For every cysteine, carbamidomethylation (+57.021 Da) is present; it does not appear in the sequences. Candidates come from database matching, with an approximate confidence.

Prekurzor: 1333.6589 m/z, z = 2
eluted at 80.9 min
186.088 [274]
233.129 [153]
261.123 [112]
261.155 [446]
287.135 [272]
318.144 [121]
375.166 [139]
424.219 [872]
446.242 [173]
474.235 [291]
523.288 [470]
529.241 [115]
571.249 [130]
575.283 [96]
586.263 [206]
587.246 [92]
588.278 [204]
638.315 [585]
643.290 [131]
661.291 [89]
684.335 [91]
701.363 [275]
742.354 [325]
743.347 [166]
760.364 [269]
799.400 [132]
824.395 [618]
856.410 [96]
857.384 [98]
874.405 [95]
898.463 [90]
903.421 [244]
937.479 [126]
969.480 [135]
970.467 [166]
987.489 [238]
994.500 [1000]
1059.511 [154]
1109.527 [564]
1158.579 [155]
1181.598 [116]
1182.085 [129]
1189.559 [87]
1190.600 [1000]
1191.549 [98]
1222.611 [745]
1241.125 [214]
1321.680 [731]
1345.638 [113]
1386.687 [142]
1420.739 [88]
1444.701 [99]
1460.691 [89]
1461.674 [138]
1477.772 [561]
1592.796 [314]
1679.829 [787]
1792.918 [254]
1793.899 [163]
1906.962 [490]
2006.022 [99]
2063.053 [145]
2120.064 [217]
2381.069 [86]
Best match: GQTPYGGVNLSDGVVLDGLWDVYNK
Conf.: confident, 99%
Next best: -
Chemical formula: C120H180N30O39 | Explained intensity: 85% | Protein: acetyl-CoA C-acetyltransferase (PSYICH_LOCUS9328, A0A9P0CYT3) | Taxon: Psylliodes chrysocephalus
Assigned peaks: 994.500: y8, 1190.600: y22++, 424.219: y3, 1679.829: y15, 1222.611: y10, 1321.680: y11, 824.395: y6, 638.315: y5, 1109.527: y9, 1477.772: y13, 1906.962: y17, 523.288: y4, 261.155: y2, 742.354: b8-H2O, 1592.796: y14, 474.235: int PYGGV, 186.088: b2, 287.135: b3, 760.364: b8, 1792.918: y16, 987.489: b10, 2120.064: y20, 1241.125: y23++, 586.263: b6-H2O, 588.278: int PYGGVN, 970.467: b10-NH3, 233.129: int PY-CO, 2063.053: y19, 375.166: int PYGG, 969.480: b10-H2O, 643.290: b7-H2O, 1182.085: y22-NH3++, 937.479: y7, 318.144: int PYG, 1181.598: y22-H2O++, 529.241: b5-H2O, 1345.638: b14, 261.123: int PY, 2006.022: y18, 1444.701: b15, 857.384: b9-NH3, 874.405: b9, 587.246: b6-NH3, 661.291: b7, 1420.739: y12, 1189.559: b12

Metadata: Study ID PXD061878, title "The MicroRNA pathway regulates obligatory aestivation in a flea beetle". Species of origin: Psylliodes chrysocephalus. Proteins were cut into peptides with trypsin. The peptide ions were fragmented by HCD; the mass spectrometer was Q Exactive.